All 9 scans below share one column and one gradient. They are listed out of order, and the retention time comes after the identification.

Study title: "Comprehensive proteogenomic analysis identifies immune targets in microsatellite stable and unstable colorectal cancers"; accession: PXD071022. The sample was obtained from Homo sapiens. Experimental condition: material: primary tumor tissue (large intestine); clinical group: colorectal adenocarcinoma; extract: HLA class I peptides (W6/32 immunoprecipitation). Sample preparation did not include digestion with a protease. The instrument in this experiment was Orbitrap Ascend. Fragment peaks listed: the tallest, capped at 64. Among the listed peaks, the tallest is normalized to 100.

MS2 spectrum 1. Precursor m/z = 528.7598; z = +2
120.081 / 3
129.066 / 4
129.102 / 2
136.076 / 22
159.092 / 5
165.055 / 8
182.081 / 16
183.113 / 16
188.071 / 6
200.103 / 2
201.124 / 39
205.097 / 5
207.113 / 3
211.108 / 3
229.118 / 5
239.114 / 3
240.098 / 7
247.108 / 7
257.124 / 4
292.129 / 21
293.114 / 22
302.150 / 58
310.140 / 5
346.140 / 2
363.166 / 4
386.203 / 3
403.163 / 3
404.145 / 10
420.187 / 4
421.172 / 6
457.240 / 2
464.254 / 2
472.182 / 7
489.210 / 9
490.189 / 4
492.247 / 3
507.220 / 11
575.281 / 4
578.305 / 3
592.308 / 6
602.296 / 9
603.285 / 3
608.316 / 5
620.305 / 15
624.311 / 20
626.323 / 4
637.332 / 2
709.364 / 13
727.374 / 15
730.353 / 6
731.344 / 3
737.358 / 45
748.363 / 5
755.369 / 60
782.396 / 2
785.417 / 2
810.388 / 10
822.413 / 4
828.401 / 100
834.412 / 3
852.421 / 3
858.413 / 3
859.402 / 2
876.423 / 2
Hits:
* EVPRGSEPW 0.99
Labelled peaks:
y(1)	205.097
y(2)	302.150
y(6)	731.344
y(7)	828.401
b(2)	229.118
b(6)	626.323
b(7)	755.369
b(8)	852.421
y(7)-H2O	810.388
b(2)-H2O	211.108
b(6)-H2O	608.316
b(7)-H2O	737.358
b(8)-H2O	834.412
a(2)	201.124
a(7)	727.374
internal-PRGSEP	624.311
immonium W	159.092
Retention time: 53.0 min

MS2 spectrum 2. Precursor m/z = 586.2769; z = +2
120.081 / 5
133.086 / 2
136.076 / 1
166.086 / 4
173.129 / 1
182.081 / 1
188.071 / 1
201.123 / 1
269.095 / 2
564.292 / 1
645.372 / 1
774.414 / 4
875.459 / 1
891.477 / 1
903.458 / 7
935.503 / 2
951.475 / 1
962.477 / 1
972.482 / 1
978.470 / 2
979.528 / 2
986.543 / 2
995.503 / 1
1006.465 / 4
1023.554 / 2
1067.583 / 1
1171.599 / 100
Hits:
* LERFVEECF 0.99
Labelled peaks:
y(1)	166.086
y(2)	269.095
b(5)	645.372
b(6)	774.414
b(7)	903.458
b(8)	1006.465
a(7)	875.459
a(8)	978.470
immonium F	120.081
Retention time: 90.6 min

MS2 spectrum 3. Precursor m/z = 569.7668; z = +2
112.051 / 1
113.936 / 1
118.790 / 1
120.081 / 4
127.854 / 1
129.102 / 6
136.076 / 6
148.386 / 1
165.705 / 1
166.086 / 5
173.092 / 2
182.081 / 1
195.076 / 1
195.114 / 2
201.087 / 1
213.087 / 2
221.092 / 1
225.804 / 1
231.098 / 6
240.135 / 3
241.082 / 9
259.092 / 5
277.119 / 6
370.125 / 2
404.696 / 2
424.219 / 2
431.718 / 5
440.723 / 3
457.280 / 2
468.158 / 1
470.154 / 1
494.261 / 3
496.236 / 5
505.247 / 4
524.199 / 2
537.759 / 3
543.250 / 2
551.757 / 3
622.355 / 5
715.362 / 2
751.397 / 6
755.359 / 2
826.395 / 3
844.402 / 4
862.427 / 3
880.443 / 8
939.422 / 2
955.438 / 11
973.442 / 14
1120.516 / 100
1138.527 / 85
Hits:
* EEEEKKAEF 0.99
Labelled peaks:
y(1)	166.086
y(4)	494.261
y(5)	622.355
y(6)	751.397
y(7)	880.443
y(7)²⁺	440.723
y(8)²⁺	505.247
b(2)	259.092
b(7)	844.402
b(8)	973.442
y(2)-H2O	277.119
y(7)-H2O	862.427
y(7)-H2O²⁺	431.718
y(8)-H2O²⁺	496.236
b(2)-H2O	241.082
b(3)-H2O	370.125
b(6)-H2O	755.359
b(7)-H2O	826.395
b(8)-H2O	955.438
a(2)	231.098
precursor	1138.527
internal-EKKA	457.280
immonium F	120.081
Retention time: 23.2 min

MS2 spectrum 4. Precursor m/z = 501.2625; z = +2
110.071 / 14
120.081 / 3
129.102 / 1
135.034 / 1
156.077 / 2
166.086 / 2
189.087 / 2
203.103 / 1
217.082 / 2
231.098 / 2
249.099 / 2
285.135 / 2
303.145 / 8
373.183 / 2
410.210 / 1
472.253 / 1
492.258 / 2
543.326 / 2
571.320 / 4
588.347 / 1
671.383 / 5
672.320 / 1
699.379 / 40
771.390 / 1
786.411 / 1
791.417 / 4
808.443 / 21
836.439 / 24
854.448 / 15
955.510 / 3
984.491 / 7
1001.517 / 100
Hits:
* SERVVQHF 0.99
Labelled peaks:
y(1)	166.086
y(2)	303.145
b(2)	217.082
b(3)	373.183
b(4)	472.253
b(5)	571.320
b(6)	699.379
b(7)	836.439
y(2)-H2O	285.135
b(7)-NH3²⁺	410.210
a(2)	189.087
a(5)	543.326
a(6)	671.383
a(7)	808.443
precursor-H2O²⁺	492.258
precursor	1001.517
immonium H	110.071
immonium F	120.081
Retention time: 32.0 min

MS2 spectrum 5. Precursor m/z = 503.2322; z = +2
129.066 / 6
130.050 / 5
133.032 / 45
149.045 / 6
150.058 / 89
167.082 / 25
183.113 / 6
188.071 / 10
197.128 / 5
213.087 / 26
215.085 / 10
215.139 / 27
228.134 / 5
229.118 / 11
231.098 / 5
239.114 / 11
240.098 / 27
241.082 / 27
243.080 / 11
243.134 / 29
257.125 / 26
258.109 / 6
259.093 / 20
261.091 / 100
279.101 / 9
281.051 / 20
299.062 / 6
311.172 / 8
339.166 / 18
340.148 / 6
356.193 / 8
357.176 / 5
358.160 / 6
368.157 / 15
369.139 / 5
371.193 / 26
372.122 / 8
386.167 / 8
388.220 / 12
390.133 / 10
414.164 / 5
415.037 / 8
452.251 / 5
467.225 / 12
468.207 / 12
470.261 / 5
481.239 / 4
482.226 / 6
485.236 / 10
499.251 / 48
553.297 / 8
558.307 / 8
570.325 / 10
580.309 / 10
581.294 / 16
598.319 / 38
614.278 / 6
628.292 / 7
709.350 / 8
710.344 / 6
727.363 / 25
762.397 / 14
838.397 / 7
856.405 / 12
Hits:
* LEQQVEEM 0.98
Labelled peaks:
y(1)	150.058
y(2)	279.101
b(2)	243.134
b(3)	371.193
b(4)	499.251
b(5)	598.319
b(6)	727.363
b(7)	856.405
y(2)-H2O	261.091
y(3)-H2O	390.133
b(4)-H2O	481.239
b(4)-NH3	482.226
b(5)-H2O	580.309
b(5)-NH3	581.294
b(6)-H2O	709.350
b(7)-H2O	838.397
a(2)	215.139
a(5)	570.325
internal-QV	228.134
internal-VE	229.118
internal-EE-CO	231.098
internal-EQ-H2O	240.098
internal-EE-H2O	241.082
internal-QQ	257.125
internal-EQ	258.109
internal-EE	259.093
internal-QVE-H2O	339.166
internal-VEE-H2O	340.148
internal-QQV	356.193
internal-QVE	357.176
internal-VEE	358.160
internal-EQQ-H2O	368.157
internal-EQQ	386.167
internal-EQQV	485.236
Retention time: 47.2 min

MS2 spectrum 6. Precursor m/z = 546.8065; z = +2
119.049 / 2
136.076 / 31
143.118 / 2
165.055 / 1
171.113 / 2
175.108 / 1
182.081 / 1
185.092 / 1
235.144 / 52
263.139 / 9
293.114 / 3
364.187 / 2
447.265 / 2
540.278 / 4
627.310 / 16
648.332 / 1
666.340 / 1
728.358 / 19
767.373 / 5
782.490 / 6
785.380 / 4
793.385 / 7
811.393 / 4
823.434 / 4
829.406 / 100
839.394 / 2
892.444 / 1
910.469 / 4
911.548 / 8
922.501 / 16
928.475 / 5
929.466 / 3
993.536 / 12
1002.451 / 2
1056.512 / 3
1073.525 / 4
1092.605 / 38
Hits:
* VAVERVKEY 0.99
Labelled peaks:
y(1)	182.081
y(6)	823.434
y(7)	922.501
y(8)	993.536
b(2)	171.113
b(7)	782.490
y(2)-H2O	293.114
b(8)-H2O²⁺	447.265
a(2)	143.118
precursor	1092.605
immonium Y	136.076
Probable co-eluting peptide: YVTTSTRTY, 2+, precursor 546.27. Ions: b(2) 263.139, b(3) 364.187, y(4) 540.278, y(5) 627.310, y(6) 728.358, y(7) 829.406, b(8) 910.469, y(8) 928.475
Retention time: 33.3 min

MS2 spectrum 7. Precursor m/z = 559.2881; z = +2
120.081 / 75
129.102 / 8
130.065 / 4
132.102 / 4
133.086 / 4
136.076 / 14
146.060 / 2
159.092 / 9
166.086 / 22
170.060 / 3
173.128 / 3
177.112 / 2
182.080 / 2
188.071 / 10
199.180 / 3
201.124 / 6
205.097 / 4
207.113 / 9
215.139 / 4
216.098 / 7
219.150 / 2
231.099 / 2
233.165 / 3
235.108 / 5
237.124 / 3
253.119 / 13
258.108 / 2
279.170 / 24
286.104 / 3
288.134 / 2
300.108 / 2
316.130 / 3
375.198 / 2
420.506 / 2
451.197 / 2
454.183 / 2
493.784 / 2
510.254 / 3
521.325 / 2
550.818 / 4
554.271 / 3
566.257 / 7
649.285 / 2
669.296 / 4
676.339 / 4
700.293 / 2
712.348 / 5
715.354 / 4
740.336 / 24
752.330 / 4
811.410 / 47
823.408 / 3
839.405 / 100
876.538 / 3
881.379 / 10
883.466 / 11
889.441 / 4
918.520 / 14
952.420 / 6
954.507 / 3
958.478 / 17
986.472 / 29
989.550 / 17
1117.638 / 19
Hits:
* YAYRDAVFL 0.99
Labelled peaks:
y(1)	132.102
y(2)	279.170
y(7)	883.466
y(8)	954.507
b(2)	235.108
b(4)	554.271
b(5)	669.296
b(6)	740.336
b(7)	839.405
b(8)	986.472
a(2)	207.113
a(7)	811.410
a(8)	958.478
immonium F	120.081
immonium Y	136.076
Retention time: 86.6 min

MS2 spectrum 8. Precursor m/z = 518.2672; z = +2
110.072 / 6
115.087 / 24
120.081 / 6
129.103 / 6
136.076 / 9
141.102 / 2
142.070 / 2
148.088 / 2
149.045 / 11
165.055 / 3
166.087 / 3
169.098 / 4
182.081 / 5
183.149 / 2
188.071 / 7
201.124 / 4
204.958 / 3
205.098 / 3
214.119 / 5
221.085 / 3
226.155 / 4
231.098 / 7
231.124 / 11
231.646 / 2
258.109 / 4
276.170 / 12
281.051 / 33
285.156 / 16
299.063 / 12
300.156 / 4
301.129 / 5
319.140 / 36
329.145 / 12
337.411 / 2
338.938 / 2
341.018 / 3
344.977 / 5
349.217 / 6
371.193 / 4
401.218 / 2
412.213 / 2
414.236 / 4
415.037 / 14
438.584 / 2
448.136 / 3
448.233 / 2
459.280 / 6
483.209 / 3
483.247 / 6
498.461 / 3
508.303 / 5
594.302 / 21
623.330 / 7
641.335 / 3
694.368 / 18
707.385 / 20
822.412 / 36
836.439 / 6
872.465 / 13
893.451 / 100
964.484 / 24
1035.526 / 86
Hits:
* AAADIFKHY 0.99
Labelled peaks:
y(1)	182.081
y(2)	319.140
y(4)	594.302
y(5)	707.385
y(6)	822.412
y(7)	893.451
y(8)	964.484
b(3)	214.119
b(4)	329.145
y(2)-H2O	301.129
b(8)-H2O	836.439
a(2)	115.087
precursor	1035.526
internal-AAD	258.109
internal-FK	276.170
internal-ADI	300.156
internal-AADI	371.193
immonium H	110.072
immonium F	120.081
immonium Y	136.076
Retention time: 59.1 min

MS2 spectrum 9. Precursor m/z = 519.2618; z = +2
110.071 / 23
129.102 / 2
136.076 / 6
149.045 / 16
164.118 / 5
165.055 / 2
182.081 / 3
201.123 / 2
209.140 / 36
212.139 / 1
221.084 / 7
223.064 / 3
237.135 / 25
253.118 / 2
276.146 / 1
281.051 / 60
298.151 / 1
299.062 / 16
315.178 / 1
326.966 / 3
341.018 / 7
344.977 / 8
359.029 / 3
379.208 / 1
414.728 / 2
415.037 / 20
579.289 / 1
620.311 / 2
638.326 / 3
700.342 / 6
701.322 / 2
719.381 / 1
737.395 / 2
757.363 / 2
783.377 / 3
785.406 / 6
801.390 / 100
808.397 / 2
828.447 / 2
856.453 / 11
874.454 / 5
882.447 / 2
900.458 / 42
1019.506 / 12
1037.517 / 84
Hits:
* HVTGRYAAY 0.99
Labelled peaks:
y(1)	182.081
y(2)	253.118
y(6)	700.342
y(7)	801.390
y(8)	900.458
b(2)	237.135
b(7)	785.406
y(7)-H2O	783.377
y(8)-H2O	882.447
a(2)	209.140
precursor	1037.517
internal-VT	201.123
internal-TGR	315.178
immonium H	110.071
immonium Y	136.076
Retention time: 29.7 min